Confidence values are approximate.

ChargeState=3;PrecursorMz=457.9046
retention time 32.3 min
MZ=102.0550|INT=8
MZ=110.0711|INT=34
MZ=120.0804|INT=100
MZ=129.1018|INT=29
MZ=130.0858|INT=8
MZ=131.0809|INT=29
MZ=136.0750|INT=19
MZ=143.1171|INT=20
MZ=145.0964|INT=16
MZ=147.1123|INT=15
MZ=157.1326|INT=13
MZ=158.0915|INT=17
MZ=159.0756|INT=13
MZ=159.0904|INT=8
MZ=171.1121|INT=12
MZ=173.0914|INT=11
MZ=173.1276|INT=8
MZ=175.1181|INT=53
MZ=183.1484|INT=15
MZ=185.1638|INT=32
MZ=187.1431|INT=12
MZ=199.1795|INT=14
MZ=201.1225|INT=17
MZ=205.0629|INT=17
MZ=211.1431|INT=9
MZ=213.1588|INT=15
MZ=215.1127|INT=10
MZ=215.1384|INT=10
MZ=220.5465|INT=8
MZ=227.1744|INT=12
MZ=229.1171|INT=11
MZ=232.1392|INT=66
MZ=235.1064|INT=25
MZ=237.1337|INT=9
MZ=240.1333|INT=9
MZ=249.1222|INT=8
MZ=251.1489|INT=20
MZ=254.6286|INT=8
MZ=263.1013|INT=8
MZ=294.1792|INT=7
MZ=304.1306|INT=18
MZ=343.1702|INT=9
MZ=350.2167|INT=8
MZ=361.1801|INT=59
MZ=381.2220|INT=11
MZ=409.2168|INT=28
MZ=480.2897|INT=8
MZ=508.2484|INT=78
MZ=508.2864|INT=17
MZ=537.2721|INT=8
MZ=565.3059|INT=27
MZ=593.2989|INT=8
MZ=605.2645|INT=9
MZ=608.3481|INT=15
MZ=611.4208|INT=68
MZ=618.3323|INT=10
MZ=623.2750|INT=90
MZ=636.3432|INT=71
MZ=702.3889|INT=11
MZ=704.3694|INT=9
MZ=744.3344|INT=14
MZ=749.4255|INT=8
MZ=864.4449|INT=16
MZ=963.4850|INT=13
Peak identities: 175.12 -> y_1, 232.14 -> y_2, 361.18 -> y_3, 508.25 -> y_4, 254.63 -> y_4++, 623.28 -> y_5, 963.49 -> y_9, 159.08 -> b_2, 409.22 -> b_4, 508.29 -> b_5, 565.31 -> b_6, 636.34 -> b_7, 749.43 -> b_8, 864.44 -> b_9, 158.09 -> y_1-NH3, 215.11 -> y_2-NH3, 343.17 -> y_3-H2O, 605.26 -> y_5-H2O, 618.33 -> b_7-H2O, 131.08 -> a_2, 381.22 -> a_4, 480.29 -> a_5, 608.35 -> a_7, 201.12 -> LD-CO internal, 229.12 -> LD internal, 235.11 -> DF-CO internal, 237.13 -> HV internal, 251.15 -> LH internal, 263.10 -> DF internal, 350.22 -> LHV internal, 102.06 -> immonium E, 110.07 -> immonium H, 120.08 -> immonium F
Match: SALHVGALDFEGR (confident)
Modified residues: none; Formula: C60H94N18O19; Error: -1.7 ppm; Share of listed intensity explained: 66%; Backbone bonds with an ion: 10 of 12; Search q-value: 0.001; Neutral mass: 1370.692 Da; Order not fixed by the main ion series: S1-A2, L3-H4

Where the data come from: Recorded for this sample: organism: Homo sapiens; material: ancient dental calculus; protein fraction: insoluble (GuHCl). Protease: trypsin.